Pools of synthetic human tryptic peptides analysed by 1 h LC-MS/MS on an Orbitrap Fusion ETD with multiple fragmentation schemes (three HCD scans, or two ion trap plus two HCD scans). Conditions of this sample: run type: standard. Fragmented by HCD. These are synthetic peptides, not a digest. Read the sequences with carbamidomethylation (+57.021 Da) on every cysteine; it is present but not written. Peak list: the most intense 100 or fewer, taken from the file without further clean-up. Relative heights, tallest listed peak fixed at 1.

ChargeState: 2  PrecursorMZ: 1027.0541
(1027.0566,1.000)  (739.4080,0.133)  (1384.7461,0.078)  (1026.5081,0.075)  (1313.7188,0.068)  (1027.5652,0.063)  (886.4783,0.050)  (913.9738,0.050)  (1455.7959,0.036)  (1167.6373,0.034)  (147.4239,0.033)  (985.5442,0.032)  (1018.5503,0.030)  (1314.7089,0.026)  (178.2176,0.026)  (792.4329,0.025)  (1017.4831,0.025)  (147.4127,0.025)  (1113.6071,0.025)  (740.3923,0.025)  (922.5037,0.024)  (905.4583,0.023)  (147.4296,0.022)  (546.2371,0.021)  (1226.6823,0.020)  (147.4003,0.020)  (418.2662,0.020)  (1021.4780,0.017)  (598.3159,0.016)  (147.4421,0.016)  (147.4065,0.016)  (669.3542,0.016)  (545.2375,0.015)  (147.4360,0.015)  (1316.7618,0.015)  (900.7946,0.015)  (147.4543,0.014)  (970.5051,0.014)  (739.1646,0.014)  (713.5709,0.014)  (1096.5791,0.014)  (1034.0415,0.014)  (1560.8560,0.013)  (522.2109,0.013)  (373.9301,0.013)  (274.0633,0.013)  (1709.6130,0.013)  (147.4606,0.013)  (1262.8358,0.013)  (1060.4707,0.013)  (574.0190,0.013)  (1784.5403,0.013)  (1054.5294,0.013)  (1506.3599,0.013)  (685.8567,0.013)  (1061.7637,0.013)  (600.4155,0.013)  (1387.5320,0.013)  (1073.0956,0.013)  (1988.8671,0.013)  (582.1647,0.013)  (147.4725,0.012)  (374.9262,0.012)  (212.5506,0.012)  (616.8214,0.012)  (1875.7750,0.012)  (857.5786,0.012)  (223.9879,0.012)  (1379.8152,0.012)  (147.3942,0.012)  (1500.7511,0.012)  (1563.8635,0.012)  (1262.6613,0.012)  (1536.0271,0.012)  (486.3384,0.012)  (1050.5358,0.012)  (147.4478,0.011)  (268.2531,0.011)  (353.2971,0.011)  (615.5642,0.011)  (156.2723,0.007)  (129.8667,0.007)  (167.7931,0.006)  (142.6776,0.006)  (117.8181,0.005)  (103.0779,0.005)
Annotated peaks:
- 418.2662: y4
- 739.4080: y7 +PSH
- 886.4783: y8 +F
- 985.5442: y9 +V
- 1113.6071: y10 +Q
- 1226.6823: y11 +L
- 1313.7188: y12 +S
- 1384.7461: y13 +A
- 1455.7959: y14 +A
- 792.4329: y15++ +Q
- 913.9738: y17++ +QD
- 970.5051: y18++ +L
- 598.3159: b5
- 669.3542: b6 +A
- 740.3923: b7 +A
- 1167.6373: b11
- 1096.5791: y10-NH3
- 905.4583: y17-NH3++
- 922.5037: b9-H2O
- 1018.5503: precursor-NH3++
- 1027.0566: precursor++
- 1027.5652: precursor++ M+1
Sequence: LLQDQAASLQVFPSHSALK
How sure: 99%
Elemental formula: C92H149N25O28 | Monoisotopic mass: 2052.1004 Da | Precursor error: -3.3 ppm | Bonds covered: 12 of 18 | Precursor neutral mass: 2052.094 Da | Order not fixed by the main ion series: Q3-D4, P13-H15, S16-K19